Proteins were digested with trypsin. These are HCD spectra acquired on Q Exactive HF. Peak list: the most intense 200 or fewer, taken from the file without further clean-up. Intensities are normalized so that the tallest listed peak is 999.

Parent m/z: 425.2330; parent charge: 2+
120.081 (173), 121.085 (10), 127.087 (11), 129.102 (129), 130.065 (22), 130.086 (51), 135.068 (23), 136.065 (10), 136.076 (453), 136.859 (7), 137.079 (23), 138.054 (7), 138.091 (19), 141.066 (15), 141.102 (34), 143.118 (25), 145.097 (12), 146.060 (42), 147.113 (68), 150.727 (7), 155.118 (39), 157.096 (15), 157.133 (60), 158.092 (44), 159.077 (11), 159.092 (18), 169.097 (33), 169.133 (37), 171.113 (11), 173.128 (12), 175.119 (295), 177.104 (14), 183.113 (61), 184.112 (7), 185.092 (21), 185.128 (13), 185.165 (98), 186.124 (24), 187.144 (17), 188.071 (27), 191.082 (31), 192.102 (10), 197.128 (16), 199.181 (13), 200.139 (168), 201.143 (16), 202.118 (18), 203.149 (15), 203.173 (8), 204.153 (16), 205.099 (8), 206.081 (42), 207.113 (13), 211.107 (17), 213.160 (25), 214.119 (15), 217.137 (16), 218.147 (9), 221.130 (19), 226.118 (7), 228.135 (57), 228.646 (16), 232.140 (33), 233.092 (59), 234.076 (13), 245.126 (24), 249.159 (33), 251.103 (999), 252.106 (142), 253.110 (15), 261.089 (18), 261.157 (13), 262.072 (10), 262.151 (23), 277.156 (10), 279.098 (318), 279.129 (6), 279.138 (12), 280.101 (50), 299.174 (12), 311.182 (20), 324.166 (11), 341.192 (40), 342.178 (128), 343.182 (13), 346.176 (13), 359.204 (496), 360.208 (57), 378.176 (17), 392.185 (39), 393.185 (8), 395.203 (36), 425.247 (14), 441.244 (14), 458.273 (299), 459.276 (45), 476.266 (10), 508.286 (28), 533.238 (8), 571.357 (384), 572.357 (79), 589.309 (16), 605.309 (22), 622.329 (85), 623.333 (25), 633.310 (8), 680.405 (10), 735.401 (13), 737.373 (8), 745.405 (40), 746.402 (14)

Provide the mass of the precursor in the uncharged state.
Computed: 848.451 Da. Method: (m/z − 1.00728) × 2.

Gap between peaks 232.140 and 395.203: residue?
A difference of 163.063 is observed; it matches tyrosine (Y), residue mass 163.063.

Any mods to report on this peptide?
The answer is no.

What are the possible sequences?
{"NLNIYGR": 0.99}

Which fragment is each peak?
- y1+, 175.119
- y2+, 232.140
- y3+, 395.203
- y4+, 508.286
- y5+, 622.329
- b2+, 228.135
- b3+, 342.178
- y1-NH3+, 158.092
- y3-NH3+, 378.176
- y5-NH3+, 605.309
- b2-NH3+, 211.107
- b3-H2O+, 324.166
- a2+, 200.139
- immonium Y, 136.076
- immonium Y iso1, 137.079
- a2+ iso1, 201.143
- b3+ iso1, 343.182
- y5+ iso1, 623.333